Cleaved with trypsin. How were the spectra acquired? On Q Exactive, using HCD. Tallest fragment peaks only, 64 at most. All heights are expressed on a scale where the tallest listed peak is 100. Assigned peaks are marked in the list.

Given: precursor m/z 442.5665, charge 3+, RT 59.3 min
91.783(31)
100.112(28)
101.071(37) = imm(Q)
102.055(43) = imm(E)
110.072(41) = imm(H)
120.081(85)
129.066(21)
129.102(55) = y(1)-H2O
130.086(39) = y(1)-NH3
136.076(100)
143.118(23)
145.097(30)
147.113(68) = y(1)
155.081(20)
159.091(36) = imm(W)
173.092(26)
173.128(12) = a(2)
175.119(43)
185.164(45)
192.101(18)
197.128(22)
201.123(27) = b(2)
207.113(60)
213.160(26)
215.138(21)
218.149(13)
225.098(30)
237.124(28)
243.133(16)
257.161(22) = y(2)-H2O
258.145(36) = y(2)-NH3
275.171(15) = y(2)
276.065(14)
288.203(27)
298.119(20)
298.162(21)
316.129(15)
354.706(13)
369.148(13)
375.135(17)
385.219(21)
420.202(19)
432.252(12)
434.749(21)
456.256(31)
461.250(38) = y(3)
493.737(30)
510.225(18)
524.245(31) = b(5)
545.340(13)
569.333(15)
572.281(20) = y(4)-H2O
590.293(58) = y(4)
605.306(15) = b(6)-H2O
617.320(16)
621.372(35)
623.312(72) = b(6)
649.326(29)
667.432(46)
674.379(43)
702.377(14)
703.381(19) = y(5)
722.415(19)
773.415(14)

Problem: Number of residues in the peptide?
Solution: Number of residues: 11.

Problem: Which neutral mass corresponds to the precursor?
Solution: The value is 1324.678 Da, the product of (m/z − 1.00728) and 3.

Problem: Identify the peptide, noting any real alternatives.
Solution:
  ISHGEVLEWQK (99%)

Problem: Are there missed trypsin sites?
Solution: None present.